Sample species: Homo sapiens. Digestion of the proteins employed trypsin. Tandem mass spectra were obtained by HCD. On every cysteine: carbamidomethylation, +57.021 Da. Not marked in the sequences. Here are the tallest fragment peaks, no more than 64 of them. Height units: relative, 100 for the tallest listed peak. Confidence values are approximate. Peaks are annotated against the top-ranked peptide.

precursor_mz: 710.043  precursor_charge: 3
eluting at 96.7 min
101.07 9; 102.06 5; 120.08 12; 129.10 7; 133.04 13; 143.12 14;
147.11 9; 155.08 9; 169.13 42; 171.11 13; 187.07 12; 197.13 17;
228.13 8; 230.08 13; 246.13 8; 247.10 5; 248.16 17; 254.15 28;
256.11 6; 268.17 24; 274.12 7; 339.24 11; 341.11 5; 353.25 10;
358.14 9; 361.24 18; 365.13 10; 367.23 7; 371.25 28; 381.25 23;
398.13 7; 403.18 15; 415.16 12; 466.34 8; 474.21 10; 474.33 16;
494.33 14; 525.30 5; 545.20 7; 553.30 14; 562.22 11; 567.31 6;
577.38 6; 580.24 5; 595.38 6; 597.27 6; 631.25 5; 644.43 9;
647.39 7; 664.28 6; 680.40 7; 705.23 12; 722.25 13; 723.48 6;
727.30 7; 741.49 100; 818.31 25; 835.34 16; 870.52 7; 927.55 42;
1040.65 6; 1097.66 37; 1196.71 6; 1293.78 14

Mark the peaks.
101.07 Imm-Q
102.06 Imm-E
120.08 Imm-F
129.10 y1-H2O
133.04 Imm-C(cam)
143.12 int. GL-CO
147.11 y1
155.08 int. PG
169.13 int. PV-CO
171.11 int. GL
187.07 int. GE
197.13 int. PV
228.13 int. GLG
230.08 b2
246.13 int. CI-CO
248.16 y2
254.15 int. PVG
268.17 int. PGL
274.12 int. CI
341.11 b3-NH3
358.14 b3
361.24 y3
365.13 int. GFC
367.23 int. IPVG
371.25 y7 2+
381.25 int. PGLL
398.13 b4-NH3
415.16 b4
474.33 y4
494.33 int. PGLLL
545.20 b5-NH3
553.30 int. PVGLGE
562.22 b5
595.38 int. PGLLLT
644.43 y6
647.39 y13 2+
705.23 b6-NH3
722.25 b6
723.48 y7-H2O
741.49 y7
818.31 b7-NH3
835.34 b7
870.52 y8
927.55 y9
1097.66 y11
1293.78 y13

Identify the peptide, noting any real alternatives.
DNQGFCIPVGLGEPGLLLTK
Confidence: firm

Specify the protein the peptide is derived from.
Long-chain fatty acid transport protein 5 (SLC27A5, Q9Y2P5), residues 479 to 498.

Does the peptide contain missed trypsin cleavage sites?
No missed sites.

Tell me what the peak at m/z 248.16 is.
Identity of m/z 248.16: y2 - the last 2 residues (TK), charge 1+.

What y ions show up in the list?
y1, y2, y3, y4, y6, y7, y8, y9, y11 and y13.